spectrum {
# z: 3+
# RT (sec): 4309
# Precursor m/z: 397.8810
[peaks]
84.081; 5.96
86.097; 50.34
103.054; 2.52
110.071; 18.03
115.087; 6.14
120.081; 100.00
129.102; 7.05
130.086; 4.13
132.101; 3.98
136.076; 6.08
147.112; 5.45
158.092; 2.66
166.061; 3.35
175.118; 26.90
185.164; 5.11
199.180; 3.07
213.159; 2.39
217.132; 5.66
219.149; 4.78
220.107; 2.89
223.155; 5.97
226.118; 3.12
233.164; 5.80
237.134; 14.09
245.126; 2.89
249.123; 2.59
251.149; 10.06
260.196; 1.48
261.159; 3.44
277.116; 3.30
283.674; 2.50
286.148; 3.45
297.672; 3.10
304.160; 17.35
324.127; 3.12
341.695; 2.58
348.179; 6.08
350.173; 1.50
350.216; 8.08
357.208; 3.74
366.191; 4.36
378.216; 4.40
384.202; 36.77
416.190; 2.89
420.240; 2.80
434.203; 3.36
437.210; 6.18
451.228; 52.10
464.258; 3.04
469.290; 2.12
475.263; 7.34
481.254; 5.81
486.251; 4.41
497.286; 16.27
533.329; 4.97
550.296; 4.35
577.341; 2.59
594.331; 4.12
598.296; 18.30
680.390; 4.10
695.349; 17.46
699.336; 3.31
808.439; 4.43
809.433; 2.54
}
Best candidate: FVHLPFFER (almost certain, 99%)
Molecular formula: C60H82N14O12 | Monoisotopic mass: 1190.6237 Da | Bonds covered: 6 of 8 | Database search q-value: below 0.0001 | Species: Nasonia vitripennis | Residues whose order the peaks leave open: F1-H3
Annotation:
175.118	y(1)
304.160	y(2)
451.228	y(3)
226.118	y(3)^2
598.296	y(4)
695.349	y(5)
348.179	y(5)^2
808.439	y(6)
384.202	b(3)
497.286	b(4)
297.672	b(5)^2
158.092	y(1)-NH3
286.148	y(2)-H2O
434.203	y(3)-NH3
366.191	b(3)-H2O
219.149	a(2)
469.290	a(4)
217.132	internal PF-CO
223.155	internal HL-CO
237.134	internal VH
245.126	internal PF
249.123	internal FE-CO
251.149	internal HL
277.116	internal FE
350.216	internal VHL
86.097	imm L/I
110.071	imm H
120.081	imm F

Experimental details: The biological material was derived from Nasonia vitripennis. Peptides were produced with trypsin as the protease. Instrument for these spectra: Q Exactive HF.